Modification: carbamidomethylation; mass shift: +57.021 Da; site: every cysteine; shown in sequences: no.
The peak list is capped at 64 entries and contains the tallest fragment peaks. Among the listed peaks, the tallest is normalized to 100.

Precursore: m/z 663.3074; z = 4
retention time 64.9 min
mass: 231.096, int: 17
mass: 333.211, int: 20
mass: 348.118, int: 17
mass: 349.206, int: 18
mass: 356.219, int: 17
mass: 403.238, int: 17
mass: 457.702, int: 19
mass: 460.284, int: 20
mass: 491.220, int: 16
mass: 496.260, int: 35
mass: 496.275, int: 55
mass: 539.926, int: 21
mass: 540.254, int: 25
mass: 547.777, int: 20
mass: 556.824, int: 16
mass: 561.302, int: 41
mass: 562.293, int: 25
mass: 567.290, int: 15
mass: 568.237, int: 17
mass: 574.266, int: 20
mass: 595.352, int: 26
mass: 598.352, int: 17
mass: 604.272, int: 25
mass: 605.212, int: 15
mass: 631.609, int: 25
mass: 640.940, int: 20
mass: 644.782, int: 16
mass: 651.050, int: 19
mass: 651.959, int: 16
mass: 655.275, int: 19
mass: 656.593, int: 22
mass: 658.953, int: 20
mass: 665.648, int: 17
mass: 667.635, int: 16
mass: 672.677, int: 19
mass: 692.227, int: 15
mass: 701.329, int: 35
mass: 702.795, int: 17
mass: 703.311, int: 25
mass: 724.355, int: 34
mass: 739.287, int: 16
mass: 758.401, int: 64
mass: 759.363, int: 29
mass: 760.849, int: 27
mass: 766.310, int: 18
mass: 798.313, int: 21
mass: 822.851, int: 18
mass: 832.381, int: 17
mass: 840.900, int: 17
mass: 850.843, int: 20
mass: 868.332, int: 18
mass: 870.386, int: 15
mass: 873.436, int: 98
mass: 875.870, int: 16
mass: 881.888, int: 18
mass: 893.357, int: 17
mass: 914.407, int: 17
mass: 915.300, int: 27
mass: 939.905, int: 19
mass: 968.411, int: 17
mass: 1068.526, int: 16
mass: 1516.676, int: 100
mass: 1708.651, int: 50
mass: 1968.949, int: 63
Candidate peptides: {"IPHTDRQEFYNDFNDYVYSVK": "90%"}
PTMs: none
Formula: C121H168N30O38
Error: -4.9 ppm
Matched intensity: 28%
Organism: Flavobacterium johnsoniae
Measured neutral mass: 2649.200 Da
Fragment annotation:
  1516.676 b12
  873.436 y7
  758.401 y6
  496.275 y4
  701.329 b11²⁺
  595.352 y5
  631.609 b15³⁺
  333.211 y3
  568.237 int(QEFY)
  832.381 b13²⁺

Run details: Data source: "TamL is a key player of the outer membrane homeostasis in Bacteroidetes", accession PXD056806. The sample under study is from Flavobacterium johnsoniae. Sample details: medium: CYE medium. For digestion, trypsin was used. Spectrometer: timsTOF Pro.